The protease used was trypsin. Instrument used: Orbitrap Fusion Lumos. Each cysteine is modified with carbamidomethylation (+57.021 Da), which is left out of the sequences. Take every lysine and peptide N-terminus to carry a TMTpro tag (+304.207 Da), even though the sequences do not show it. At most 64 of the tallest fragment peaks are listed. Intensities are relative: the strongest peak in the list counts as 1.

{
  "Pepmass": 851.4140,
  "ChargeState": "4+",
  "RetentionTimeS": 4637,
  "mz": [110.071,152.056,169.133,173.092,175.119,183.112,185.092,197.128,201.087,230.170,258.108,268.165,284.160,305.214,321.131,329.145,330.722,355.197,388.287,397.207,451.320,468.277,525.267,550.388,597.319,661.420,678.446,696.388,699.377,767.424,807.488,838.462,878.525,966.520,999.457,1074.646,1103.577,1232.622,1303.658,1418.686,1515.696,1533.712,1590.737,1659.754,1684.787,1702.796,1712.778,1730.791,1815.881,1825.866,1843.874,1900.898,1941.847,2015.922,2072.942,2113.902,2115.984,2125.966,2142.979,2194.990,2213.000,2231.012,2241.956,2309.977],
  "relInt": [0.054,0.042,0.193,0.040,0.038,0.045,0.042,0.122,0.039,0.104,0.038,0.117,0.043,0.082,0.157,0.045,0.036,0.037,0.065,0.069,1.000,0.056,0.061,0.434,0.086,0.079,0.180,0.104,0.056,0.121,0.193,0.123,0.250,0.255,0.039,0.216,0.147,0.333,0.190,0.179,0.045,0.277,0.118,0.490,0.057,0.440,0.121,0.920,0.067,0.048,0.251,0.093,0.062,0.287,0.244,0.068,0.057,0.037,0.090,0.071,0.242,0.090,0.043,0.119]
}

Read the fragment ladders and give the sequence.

Precursor record: m/z 851.4140 | charge 4+ | neutral mass 3401.627 Da.

From the C-terminus, the y series, with water plus one proton (19.018) as its origin:
y1 451.320: +432.302 = K(+304.21)
y2 550.388: +99.068 = V
y3 678.446: +128.058 = Q
y4 807.488: +129.042 = E
y5 878.525: +71.037 = A
y7 1074.646: +196.121 = a gap that could be P + V
Last y ion to whole peptide (MH+): 2327.99 = unidentified residues

The b series goes from the N-terminus, and its starting value is a proton (1.007):
b1 468.277: +467.270 = Y with the terminal +304.21
b2 597.319: +129.042 = E
b3 696.388: +99.069 = V
b4 767.424: +71.036 = A
b5 838.462: +71.038 = A
b6 966.520: +128.058 = Q
b7 1103.577: +137.057 = H
b8 1232.622: +129.045 = E
b9 1303.658: +71.036 = A
b10 1418.686: +115.028 = D
b11 1533.712: +115.026 = D
b12 1590.737: +57.025 = G
b? 1941.847: +351.110 = unidentified residues
b? 2113.902: +172.055 = a gap that could be D + G
b? 2241.956: +128.054 = a gap that could be Q, or A + G

Across the two ladders, b 2241.956 to the complement of y 1074.646: 87.04 = S

Putting the steps together: YEVAAQHEADDG(351.110 Da)(172.055 Da)(128.054 Da)S(196.121 Da)AEQVK. This is not a full sequence.

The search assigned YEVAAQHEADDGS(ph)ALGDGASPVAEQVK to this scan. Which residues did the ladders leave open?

351.110 Da is S(ph)AL, whose residues add up to 351.120.
172.055 Da is GD, whose residues add up to 172.048.
128.054 Da is GA, whose residues add up to 128.059.
196.121 Da is PV, whose residues add up to 196.121.
Its calculated mass is 3401.627 Da, and the precursor gives 3401.627.

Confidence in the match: fairly high
Could also be: YEVAAQHEADDGSALGDGAS(ph)PVAEQVK (very low)
Interpreted peaks (first sequence): 110.071: H immonium, 169.133: internal PV-CO, 173.092: internal EA-CO, 185.092: internal SP, 197.128: internal PV, 201.087: internal EA, 258.108: internal EQ, 268.165: internal PVA, 284.160: internal SPV, 305.214: tag ion, 329.145: internal AEQ, 355.197: internal ASPV, 397.207: internal PVAE, 451.320: y1, 468.277: b1, 525.267: internal PVAEQ, 550.388: y2, 597.319: b2, 661.420: y3-NH3, 678.446: y3, 696.388: b3, 767.424: b4, 807.488: y4, 838.462: b5, 878.525: y5, 966.520: b6, 1074.646: y7, 1103.577: b7, 1232.622: b8, 1303.658: b9, 1418.686: b10, 1515.696: b11-H2O, 1533.712: b11, 1590.737: b12, 1659.754: b13-H3PO4, 1730.791: b14-H3PO4, 1843.874: b15-H3PO4, 1900.898: b16-H3PO4, 1941.847: b15, 2015.922: b17-H3PO4, 2072.942: b18-H3PO4, 2113.902: b17, 2231.012: b20-H3PO4, 2241.956: b19